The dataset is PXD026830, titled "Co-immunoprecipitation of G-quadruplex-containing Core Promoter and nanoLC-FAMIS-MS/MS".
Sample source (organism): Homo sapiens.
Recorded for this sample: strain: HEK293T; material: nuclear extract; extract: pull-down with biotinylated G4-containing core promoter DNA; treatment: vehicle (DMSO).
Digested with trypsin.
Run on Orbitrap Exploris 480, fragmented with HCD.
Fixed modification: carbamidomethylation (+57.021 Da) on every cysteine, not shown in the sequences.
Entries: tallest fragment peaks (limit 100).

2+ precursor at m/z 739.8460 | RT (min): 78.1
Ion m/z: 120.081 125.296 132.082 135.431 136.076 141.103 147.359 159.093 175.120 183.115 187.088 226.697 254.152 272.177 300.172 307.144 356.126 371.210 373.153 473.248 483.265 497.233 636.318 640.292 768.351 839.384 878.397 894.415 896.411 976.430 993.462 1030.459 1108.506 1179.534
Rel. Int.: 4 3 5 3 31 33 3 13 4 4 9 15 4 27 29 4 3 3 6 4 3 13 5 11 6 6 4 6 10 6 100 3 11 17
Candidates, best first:
1) LWADPGAQACFSR, 99%
Elemental formula: C65H95N19O19S
Precursor mass error: +0.1 ppm
Bond coverage: 8 of 12
Protein match: Guanine nucleotide-binding protein G(z) subunit alpha (GNAZ, P19086)
Residues: 131-143
Organism: Homo sapiens
Precursor neutral mass: 1477.677 Da
Residues the ladder does not order: L1-W2, A9-S12
Explained peaks: F immonium = 120.081 | W immonium = 159.093 | y1 = 175.120 | a2 = 272.177 | b2 = 300.172 | b3 = 371.210 | int. WAD = 373.153 | y9++ = 497.233 | y5 = 640.292 | y6 = 768.351 | y7 = 839.384 | y8-H2O = 878.397 | y8 = 896.411 | y9-NH3 = 976.430 | y9 = 993.462 | y11 = 1179.534